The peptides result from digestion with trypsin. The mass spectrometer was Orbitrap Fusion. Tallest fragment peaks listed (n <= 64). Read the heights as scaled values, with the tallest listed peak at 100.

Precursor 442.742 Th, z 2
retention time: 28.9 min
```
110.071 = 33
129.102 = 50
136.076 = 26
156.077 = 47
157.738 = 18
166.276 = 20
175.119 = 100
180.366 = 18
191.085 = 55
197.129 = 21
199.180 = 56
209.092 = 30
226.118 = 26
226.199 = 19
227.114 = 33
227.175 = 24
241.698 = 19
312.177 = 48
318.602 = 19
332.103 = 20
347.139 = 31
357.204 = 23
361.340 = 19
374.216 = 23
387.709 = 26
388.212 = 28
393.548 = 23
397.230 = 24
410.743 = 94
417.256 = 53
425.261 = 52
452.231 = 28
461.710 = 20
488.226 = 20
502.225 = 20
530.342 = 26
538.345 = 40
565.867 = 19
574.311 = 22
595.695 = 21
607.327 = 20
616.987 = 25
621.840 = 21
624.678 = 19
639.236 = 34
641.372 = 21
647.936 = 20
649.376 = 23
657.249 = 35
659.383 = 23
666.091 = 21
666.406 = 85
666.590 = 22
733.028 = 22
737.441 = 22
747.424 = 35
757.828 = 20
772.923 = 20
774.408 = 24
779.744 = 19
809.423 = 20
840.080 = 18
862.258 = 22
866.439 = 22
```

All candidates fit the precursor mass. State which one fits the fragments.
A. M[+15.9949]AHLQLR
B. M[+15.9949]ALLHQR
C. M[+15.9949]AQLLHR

Option C: M[+15.9949]AQLLHR.

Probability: 0.99
Explained peaks: Imm-H (110.071), y1 (175.119), a2 (191.085), y2 (312.177), b3 (347.139), p-CH4SO^2+ (410.743), y3 (425.261), y4 (538.345), y5-NH3 (649.376), y5 (666.406), y6 (737.441)